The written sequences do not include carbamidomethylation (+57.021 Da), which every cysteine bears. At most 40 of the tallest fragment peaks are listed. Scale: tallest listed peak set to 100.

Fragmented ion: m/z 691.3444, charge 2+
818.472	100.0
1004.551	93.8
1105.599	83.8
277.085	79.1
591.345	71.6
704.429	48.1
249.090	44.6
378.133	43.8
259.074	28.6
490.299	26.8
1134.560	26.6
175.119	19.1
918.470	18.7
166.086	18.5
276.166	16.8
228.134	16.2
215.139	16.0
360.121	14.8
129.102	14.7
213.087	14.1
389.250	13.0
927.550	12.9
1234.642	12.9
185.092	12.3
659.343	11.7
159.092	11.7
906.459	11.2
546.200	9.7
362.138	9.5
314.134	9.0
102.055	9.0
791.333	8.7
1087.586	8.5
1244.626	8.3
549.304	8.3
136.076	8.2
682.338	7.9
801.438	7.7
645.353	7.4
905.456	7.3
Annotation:
m/z 102.055: E immonium
m/z 159.092: W immonium
m/z 175.119: y1
m/z 213.087: b2-CH4SO
m/z 215.139: int LT
m/z 228.134: int NL
m/z 249.090: a2
m/z 259.074: b2-H2O
m/z 276.166: y2
m/z 277.085: b2
m/z 314.134: b3-CH4SO
m/z 360.121: b3-H2O
m/z 378.133: b3
m/z 389.250: y3
m/z 490.299: y4
m/z 546.200: b4-H2O
m/z 591.345: y5
m/z 659.343: precursor-CH4SO++
m/z 682.338: precursor-H2O++
m/z 704.429: y6
m/z 791.333: b6
m/z 818.472: y7
m/z 1004.551: y8
m/z 1087.586: y9-H2O
m/z 1105.599: y9
m/z 1234.642: y10
Plausible peptides:
* M[Oxidation]ETWNLTTLTR: very high, 99%
Mods: oxidation on M1
Formula: C59H96N16O20S
Calculated monoisotopic mass: 1380.6708 Da
Precursor mass error: +2.5 ppm
Share of listed intensity explained: 83%
Bond coverage: 10 of 10
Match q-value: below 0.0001
Stretches of unproven order: none

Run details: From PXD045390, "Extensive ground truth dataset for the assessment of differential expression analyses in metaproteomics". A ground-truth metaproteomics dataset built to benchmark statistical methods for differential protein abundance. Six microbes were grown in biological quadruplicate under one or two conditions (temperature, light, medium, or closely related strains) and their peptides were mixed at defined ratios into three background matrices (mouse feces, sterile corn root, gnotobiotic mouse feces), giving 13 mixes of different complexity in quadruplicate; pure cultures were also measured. Protease used: trypsin. For these measurements the instrument was Orbitrap Exploris 480 and fragmentation was done by HCD.